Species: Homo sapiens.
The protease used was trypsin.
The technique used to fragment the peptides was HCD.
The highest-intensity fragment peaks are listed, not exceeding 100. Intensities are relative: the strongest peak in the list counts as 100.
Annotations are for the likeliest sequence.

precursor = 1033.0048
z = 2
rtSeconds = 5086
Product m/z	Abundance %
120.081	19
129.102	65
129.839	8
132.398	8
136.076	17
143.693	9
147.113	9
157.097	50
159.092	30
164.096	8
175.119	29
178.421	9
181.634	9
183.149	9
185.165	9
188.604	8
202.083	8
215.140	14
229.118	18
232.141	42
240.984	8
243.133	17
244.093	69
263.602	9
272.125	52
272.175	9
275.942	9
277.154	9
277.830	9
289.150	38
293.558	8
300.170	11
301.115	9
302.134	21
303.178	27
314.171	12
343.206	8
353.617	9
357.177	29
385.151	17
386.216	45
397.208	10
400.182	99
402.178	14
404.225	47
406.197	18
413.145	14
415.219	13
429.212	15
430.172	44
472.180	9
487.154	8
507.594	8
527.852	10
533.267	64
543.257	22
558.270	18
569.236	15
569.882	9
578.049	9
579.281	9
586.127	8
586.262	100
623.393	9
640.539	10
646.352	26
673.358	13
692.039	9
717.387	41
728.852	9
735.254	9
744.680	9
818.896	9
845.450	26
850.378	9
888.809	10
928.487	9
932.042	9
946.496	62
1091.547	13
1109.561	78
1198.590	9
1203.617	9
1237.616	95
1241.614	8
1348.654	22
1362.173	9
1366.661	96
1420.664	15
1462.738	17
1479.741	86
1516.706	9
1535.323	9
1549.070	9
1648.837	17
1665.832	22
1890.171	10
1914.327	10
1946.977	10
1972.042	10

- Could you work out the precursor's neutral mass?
  Taking the proton mass 1.00728 off the m/z and then multiplying by 2 gives 2063.995 Da.

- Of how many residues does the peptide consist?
  Number of residues: 17.

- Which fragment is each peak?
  {"y1 +R": 175.119, "y2 +G": 232.141, "y3 +A": 303.178, "y4 +T": 404.225, "y5 +E": 533.267, "y6 +I": 646.352, "y7 +A": 717.387, "y8 +Q": 845.450, "y9 +T": 946.496, "y10 +Y": 1109.561, "y11 +Q": 1237.616, "y12 +E": 1366.661, "y13 +L": 1479.741, "y14 +W": 1665.832, "b1 +(+43.01)-I": 157.097, "b2 +D": 272.125, "b3 +Q": 400.182, "b4 +W": 586.262, "y4-H2O": 386.216, "y9-H2O": 928.487, "y10-H2O": 1091.547, "y12-H2O": 1348.654, "b4-NH3": 569.236, "a1": 129.102, "a4": 558.270, "internal LE-CO": 215.140, "internal LE": 243.133, "internal DQ": 244.093, "internal WL-CO": 272.175, "internal WL": 300.170, "internal ETA": 302.134, "internal AIE": 314.171, "internal AIET": 415.219, "internal WLE": 429.212, "internal DQW": 430.172, "internal DQWL": 543.257, "Y immonium": 136.076, "W immonium": 159.092}

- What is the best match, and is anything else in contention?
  {"(+43.01)-IDQWLEQYTQAIETAGR": "almost certain, 99%"}

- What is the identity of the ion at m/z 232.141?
  m/z 232.141 is assigned as y2, that is, the last 2 residues (GR), charge 1+.